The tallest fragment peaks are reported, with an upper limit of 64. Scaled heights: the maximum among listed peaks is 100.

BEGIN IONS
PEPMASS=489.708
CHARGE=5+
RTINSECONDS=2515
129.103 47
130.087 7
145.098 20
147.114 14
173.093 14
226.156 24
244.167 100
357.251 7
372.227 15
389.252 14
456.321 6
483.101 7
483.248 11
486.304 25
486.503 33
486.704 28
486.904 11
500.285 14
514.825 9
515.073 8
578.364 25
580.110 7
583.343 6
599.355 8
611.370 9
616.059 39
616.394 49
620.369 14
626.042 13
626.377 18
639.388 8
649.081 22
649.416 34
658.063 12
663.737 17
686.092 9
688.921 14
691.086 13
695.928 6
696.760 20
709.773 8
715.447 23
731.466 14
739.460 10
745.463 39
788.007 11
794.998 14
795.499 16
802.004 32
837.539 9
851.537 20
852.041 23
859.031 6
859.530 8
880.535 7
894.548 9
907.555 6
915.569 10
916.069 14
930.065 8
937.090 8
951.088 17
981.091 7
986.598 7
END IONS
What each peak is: 147.114 -> y1, 244.167 -> y2, 357.251 -> y3, 456.321 -> y4, 578.364 -> y14³⁺, 616.059 -> y15³⁺, 649.081 -> y16³⁺, 715.447 -> y18³⁺, 372.227 -> b4, 500.285 -> b5, 599.355 -> b6, 626.042 -> b16³⁺, 663.737 -> b17³⁺, 696.760 -> b18³⁺, 129.103 -> y1-H2O, 130.087 -> y1-NH3, 226.156 -> y2-H2O, 986.598 -> b17-NH3²⁺, 486.304 -> p-NH3⁵⁺, 486.503 -> p-NH3⁵⁺ 13C, 486.704 -> p-NH3⁵⁺ 13C2, 486.904 -> p-NH3⁵⁺ 13C3, 616.394 -> y15³⁺ 13C, 626.377 -> b16³⁺ 13C, 649.416 -> y16³⁺ 13C
Plausible peptides:
1) KTAAQVLIRFHIQRNVIVIPK (confidence 0.99)
Modifications: none
Chemical formula: C113H194N34O26
Intensity explained: 56%
Backbone bonds with an ion: 10 of 20
Protein match: Aldo-keto reductase family 1 member B10 (AKR1B10, O60218)
Taxon: Homo sapiens
Measured neutral mass: 2443.504 Da
Stretches of unproven order: K1-A3, I8-V16

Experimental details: The sample was sourced from Homo sapiens. Protein digestion was performed with trypsin. Fragmentation: HCD.